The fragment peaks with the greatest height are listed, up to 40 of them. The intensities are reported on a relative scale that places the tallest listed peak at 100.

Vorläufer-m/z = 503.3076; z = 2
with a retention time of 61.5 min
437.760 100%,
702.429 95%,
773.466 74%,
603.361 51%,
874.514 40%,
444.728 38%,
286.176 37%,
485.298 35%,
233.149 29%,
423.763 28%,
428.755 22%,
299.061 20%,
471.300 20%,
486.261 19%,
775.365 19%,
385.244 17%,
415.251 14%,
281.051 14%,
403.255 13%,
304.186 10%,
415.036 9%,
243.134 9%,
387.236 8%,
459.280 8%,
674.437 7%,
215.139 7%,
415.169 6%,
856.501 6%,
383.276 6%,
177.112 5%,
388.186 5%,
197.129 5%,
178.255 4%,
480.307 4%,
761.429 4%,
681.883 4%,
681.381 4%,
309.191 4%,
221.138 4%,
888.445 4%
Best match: RLLGYVATL (prob. 0.99)
Elemental formula: C47H80N12O12
Precursor error: -1.2 ppm
Species: Homo sapiens
Observed mass: 1004.601 Da
Order not fixed by the main ion series: R1-L3, G4-Y5
Peak labels:
215.139,y2-H2O
233.149,y2
286.176,y3-H2O
304.186,y3
383.276,b3
385.244,y4-H2O
387.236,b7 2+
403.255,y4
428.755,b8-H2O 2+
437.760,b8 2+
603.361,b5
674.437,a6
702.429,b6
773.466,b7
856.501,b8-H2O
874.514,b8

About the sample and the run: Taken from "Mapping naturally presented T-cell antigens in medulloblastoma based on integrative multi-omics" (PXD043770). Organism: Homo sapiens. The sample: material: brain tumor tissue; clinical group: medulloblastoma; extract: HLA class I immunoprecipitation (W6/32). Keep in mind that nobody digested this sample with a protease before measuring it. Data were collected with CID fragmentation on Orbitrap Fusion Lumos.